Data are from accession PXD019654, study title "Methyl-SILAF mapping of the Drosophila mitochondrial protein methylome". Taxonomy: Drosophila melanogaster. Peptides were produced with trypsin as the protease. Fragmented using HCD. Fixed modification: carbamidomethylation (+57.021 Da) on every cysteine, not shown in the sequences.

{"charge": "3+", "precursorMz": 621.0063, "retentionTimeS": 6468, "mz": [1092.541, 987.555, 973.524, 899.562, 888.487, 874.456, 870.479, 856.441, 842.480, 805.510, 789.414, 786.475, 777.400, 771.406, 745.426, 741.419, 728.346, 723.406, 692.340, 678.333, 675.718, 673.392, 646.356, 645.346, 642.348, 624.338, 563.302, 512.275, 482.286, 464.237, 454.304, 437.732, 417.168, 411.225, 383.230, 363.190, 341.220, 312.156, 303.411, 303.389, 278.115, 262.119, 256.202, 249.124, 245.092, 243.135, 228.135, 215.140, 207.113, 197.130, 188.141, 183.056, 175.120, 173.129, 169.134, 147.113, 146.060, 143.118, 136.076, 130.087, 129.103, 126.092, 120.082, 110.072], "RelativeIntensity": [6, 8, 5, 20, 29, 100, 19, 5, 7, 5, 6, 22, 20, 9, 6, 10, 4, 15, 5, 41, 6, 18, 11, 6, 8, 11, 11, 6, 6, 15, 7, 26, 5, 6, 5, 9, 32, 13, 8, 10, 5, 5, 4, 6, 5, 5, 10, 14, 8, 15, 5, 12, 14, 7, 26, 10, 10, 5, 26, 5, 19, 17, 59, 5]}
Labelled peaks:
| m/z | ion |
|---|---|
| 147.113 | y1 +K |
| 363.190 | y3 +SE |
| 464.237 | y4 +T |
| 563.302 | y5 +V |
| 678.333 | y6 +D |
| 777.400 | y7 +V |
| 874.456 | y8 +P |
| 437.732 | y8^2+ |
| 973.524 | y9 +V |
| 243.135 | b2 +EL |
| 642.348 | b6 |
| 741.419 | b7 +V |
| 888.487 | b8 +F |
| 987.555 | b9 +V |
| 129.103 | y1-H2O |
| 130.087 | y1-NH3 |
| 856.441 | y8-H2O |
| 624.338 | b6-H2O |
| 723.406 | b7-H2O |
| 870.479 | b8-H2O |
| 215.140 | a2 |
| 169.134 | VP-CO internal |
| 197.130 | VP internal |
| 312.156 | PVD internal |
| 411.225 | VPVD internal |
| 512.275 | PVDVT internal |
| 120.082 | Imm-F |
Proposed peptide: ELGDKVVFVPVDVTSEK, probability 0.99
PTMs: none; Molecular formula: C84H137N19O28; Theoretical neutral mass: 1859.9880 Da; Cleavages seen: 11 of 16